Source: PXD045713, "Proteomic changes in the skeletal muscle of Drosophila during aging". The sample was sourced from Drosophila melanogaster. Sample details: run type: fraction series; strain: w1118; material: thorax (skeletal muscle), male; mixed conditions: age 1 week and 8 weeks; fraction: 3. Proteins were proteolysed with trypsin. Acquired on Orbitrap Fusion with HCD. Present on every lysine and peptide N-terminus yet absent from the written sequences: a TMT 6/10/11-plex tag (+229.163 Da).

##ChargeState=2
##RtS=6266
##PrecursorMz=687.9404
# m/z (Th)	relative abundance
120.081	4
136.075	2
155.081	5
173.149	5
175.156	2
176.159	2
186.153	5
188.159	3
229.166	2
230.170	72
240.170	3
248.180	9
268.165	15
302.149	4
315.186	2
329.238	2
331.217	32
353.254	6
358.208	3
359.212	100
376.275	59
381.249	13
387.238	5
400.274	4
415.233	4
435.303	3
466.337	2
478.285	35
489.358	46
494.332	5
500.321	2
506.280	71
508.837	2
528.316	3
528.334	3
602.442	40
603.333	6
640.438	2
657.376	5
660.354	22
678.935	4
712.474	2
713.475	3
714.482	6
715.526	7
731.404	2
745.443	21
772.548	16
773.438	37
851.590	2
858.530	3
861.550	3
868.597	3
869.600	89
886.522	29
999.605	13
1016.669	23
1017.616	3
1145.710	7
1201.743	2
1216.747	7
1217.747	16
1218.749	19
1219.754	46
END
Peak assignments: 376.28 = y1+, 489.36 = y2+, 602.44 = y3+, 715.53 = y4+, 772.55 = y5+, 869.60 = y6+, 435.30 = y6++, 1016.67 = y7+, 508.84 = y7++, 359.21 = b1+, 506.28 = b2+, 603.33 = b3+, 660.35 = b4+, 773.44 = b5+, 886.52 = b6+, 999.61 = b7+, 500.32 = y7-NH3++, 331.22 = a1+, 478.29 = a2+, 745.44 = a5+, 858.53 = a6+, 678.94 = p-H2O++, 155.08 = internal PG, 268.17 = internal PGI, 302.15 = internal FPG, 381.25 = internal PGII, 415.23 = internal FPGI, 494.33 = internal PGIII, 120.08 = immonium F, 230.17 = whole tag
Ranked matches:
* EFPGIIIK | secure
Mods: only the fixed ones | Molecular formula: C61[13C]8H113N11[15N]2O15 | Precursor error: -1.9 ppm | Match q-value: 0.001 | Source protein: Large ribosomal subunit protein uL24m (mRpL24, Q9VMY1) | Residues: 131-138 | Residues the ladder does not order: none